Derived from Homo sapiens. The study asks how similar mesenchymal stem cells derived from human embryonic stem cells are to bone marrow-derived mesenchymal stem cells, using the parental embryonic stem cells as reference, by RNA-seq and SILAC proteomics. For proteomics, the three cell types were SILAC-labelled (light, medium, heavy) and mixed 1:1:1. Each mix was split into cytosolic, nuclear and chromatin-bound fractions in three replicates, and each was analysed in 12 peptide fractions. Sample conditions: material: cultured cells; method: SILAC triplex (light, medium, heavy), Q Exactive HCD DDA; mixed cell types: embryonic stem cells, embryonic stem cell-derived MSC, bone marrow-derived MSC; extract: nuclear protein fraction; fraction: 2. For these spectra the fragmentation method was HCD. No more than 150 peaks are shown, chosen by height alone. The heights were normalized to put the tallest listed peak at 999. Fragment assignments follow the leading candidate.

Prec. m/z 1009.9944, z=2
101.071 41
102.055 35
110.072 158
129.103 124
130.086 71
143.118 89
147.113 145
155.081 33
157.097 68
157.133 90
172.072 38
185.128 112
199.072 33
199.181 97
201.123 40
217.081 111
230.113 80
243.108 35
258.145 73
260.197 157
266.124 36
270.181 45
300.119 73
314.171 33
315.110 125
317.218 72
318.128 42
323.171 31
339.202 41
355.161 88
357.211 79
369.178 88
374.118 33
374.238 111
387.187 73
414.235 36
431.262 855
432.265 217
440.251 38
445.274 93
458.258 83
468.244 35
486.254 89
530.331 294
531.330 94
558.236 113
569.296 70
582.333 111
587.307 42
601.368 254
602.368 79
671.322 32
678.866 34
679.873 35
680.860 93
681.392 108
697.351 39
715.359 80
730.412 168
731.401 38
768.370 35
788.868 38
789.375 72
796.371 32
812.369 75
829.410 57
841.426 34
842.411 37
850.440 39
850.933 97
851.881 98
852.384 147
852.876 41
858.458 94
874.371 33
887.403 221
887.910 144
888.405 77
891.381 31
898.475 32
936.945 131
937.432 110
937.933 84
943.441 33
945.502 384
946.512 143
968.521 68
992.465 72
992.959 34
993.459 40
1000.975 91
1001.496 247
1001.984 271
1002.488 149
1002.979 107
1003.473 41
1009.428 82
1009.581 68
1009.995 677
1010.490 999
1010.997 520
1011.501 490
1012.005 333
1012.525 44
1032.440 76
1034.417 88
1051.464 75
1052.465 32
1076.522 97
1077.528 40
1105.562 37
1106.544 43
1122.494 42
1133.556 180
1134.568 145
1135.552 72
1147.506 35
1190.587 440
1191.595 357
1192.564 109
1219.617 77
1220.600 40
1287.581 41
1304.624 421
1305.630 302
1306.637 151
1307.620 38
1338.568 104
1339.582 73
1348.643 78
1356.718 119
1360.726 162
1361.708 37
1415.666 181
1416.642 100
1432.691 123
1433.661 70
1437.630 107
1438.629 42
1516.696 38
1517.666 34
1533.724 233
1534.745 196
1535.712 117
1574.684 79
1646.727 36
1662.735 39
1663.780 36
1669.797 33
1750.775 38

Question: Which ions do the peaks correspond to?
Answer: 147.113 [y1], 260.197 [y2], 374.238 [y3], 431.262 [y4], 530.331 [y5], 601.368 [y6], 730.412 [y7], 858.458 [y8], 945.502 [y9], 1076.522 [y10], 1133.556 [y11], 1190.587 [y12], 1304.624 [y13], 1432.691 [y14], 1533.724 [y15], 157.097 [b2], 270.181 [b3], 357.211 [b4], 486.254 [b5], 587.307 [b6], 715.359 [b7], 829.410 [b8], 943.441 [b10], 130.086 [y1-NH3], 414.235 [y4-NH3], 841.426 [y8-NH3], 1287.581 [y13-NH3], 1415.666 [y14-NH3], 1516.696 [y15-NH3], 339.202 [b4-H2O], 468.244 [b5-H2O], 569.296 [b6-H2O], 697.351 [b7-H2O], 812.369 [b8-NH3], 129.103 [a2], 458.258 [a5], 1000.975 [precursor-H2O^2+], 1001.496 [precursor-NH3^2+], 1009.995 [precursor^2+], 172.072 [NG internal], 199.072 [SE-H2O internal], 201.123 [LS internal], 217.081 [SE internal], 230.113 [TQ internal], 243.108 [QN internal], 258.145 [GLS internal], 300.119 [SET-H2O internal], 318.128 [SET internal], 387.187 [GLSE internal], 101.071 [Q immonium], 102.055 [E immonium], 432.265 [y4 isotope], 531.330 [y5 isotope], 602.368 [y6 isotope], 946.512 [y9 isotope], 1010.490 [precursor^2+ isotope], 1010.997 [precursor^2+ 2nd isotope], 1011.501 [precursor^2+ 3rd isotope], 1077.528 [y10 isotope], 1134.568 [y11 isotope], 1191.595 [y12 isotope], 1305.630 [y13 isotope], 1306.637 [y13 2nd isotope]

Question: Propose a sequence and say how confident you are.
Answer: {"VGLSETQNGGMSQEAVGNIK": "99%"}

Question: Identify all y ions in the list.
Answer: y1, y2, y3, y4, y5, y6, y7, y8, y9, y10, y11, y12, y13, y14 and y15.

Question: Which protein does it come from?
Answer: ATP-dependent RNA helicase DDX18 (DDX18, Q9NVP1), residues 63 to 82.

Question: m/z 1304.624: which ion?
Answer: The ion y13 gives the peak at m/z 1304.624; it corresponds to the last 13 residues (NGGMSQEAVGNIK), charge 1+.

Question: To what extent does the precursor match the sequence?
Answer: The expected m/z is 1009.9942, making the error +0.2 ppm.